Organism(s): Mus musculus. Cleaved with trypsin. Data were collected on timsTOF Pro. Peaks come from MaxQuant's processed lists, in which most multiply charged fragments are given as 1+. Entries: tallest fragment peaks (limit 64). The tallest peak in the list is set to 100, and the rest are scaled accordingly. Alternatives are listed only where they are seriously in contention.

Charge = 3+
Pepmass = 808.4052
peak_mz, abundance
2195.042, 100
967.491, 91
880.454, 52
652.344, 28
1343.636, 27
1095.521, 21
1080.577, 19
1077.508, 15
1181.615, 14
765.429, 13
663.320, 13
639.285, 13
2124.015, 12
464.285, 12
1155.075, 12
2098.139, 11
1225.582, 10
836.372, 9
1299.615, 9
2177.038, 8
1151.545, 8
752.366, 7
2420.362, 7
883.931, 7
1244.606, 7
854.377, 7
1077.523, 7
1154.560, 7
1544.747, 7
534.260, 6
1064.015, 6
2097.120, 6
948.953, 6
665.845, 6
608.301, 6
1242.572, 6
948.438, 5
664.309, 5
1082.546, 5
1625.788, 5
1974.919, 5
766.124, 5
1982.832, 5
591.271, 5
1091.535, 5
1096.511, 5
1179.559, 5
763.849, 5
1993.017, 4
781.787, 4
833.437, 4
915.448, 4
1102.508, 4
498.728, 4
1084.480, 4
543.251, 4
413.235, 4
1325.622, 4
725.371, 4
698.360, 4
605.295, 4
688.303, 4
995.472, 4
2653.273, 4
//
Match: LQPHEFQGGTFTISN(deam)LGMFGIK
Confidence: very strong
Intensity explained: 51%
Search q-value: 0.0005
Protein match: Dihydrolipoyllysine-residue acetyltransferase component of pyruvate dehydrogenase complex, mitochondrial (Dlat, Q8BMF4)
Position in protein: 548-569
Organism: Mus musculus
Measured neutral mass: 2422.194 Da
Order taken from the database: L1-Q2, P3-E5, Q7-T10, G17-M18, F19-K22
Ion assignments:
| m/z | ion |
|---|---|
| 464.285 | y(4) |
| 652.344 | y(6) |
| 765.429 | y(7) |
| 880.454 | y(8) |
| 967.491 | y(9) |
| 1080.577 | y(10) |
| 1181.615 | y(11) |
| 1091.535 | y(20)^2 |
| 605.295 | b(5) |
| 752.366 | b(6) |
| 1095.521 | b(10) |
| 1242.572 | b(11) |
| 1343.636 | b(12) |
| 1082.546 | y(20)-H2O^2 |
| 1077.508 | b(10)-H2O |
| 1225.582 | b(11)-NH3 |
| 1325.622 | b(12)-H2O |
| 663.320 | b(12)-H2O^2 |
| 763.849 | b(14)-NH3^2 |
| 639.285 | internal PHEFQ |